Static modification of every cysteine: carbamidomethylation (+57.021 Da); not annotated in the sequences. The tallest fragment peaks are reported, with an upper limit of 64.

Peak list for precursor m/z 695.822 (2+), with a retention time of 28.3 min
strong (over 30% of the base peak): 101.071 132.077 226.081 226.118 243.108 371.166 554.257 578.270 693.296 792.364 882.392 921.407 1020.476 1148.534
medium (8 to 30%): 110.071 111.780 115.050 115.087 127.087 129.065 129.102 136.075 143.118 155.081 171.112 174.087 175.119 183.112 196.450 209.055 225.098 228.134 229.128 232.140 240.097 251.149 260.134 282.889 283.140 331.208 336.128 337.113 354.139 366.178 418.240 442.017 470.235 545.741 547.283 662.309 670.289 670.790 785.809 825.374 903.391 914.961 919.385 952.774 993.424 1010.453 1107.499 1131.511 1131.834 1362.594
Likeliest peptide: NQQVEVDCSVGR
Probability correct: 99%
Alternative assignments: none
Modified residues: only the fixed ones; Chemical formula: C54H91N19O22S; Taxon: Sparus aurata; Observed mass: 1389.629 Da; Order not shown by the fragments: N1-Q2
Ions assigned: 101.071 immonium Q | 175.119 y1 | 225.098 b2-H2O | 226.081 b2-NH3 | 228.134 internal QV | 232.140 y2 | 243.108 b2 | 331.208 y3 | 354.139 b3-NH3 | 371.166 b3 | 418.240 y4 | 470.235 b4 | 578.270 y5 | 693.296 y6 | 792.364 y7 | 903.391 y8-H2O | 921.407 y8 | 1020.476 y9 | 1131.511 y10-NH3 | 1148.534 y10

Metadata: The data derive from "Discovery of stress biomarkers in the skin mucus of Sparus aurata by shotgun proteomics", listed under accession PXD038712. Source organism: Sparus aurata. Sample details: material: skin mucus; treatment: hypoxia. Proteins were digested with trypsin. Instrument: Q Exactive.